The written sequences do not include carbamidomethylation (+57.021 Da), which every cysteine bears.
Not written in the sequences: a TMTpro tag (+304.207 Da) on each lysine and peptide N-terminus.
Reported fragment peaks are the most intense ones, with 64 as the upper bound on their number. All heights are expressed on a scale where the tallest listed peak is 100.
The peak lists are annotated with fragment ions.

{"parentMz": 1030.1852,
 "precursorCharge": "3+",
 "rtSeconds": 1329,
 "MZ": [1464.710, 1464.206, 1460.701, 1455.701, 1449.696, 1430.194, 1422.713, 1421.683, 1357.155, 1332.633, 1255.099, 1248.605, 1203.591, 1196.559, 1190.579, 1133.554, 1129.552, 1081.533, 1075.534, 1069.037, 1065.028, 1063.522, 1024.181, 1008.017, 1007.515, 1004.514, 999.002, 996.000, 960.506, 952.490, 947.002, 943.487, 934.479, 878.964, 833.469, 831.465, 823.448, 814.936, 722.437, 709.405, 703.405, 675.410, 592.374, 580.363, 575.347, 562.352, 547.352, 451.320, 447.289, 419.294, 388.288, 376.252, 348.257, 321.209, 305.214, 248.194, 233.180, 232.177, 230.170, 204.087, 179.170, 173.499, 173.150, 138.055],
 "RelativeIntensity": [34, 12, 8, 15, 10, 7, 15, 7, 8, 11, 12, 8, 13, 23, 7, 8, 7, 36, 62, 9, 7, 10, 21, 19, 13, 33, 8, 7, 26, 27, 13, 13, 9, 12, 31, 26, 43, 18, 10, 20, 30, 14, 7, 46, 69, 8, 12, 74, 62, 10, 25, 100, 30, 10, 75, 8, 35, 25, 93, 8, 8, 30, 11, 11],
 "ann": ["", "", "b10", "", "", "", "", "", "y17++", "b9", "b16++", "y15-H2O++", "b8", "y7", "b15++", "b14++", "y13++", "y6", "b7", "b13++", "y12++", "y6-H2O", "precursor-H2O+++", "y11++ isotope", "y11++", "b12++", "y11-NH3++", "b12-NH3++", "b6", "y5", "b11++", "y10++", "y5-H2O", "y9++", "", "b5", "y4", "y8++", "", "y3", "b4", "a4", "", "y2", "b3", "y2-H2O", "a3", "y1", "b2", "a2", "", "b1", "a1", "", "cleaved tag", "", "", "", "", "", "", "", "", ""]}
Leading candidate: AAQQQEDQEQKDEENEEK, near certain
Modified residues: only the fixed ones
Calculated mass: 3087.5414 Da
Mass error: -2.5 ppm
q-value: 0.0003
Order not shown by the fragments: none

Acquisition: Material from Rattus norvegicus was analysed. The sample: material: whole brain. Proteins were subjected to digestion with trypsin. Measured on Orbitrap Fusion (HCD).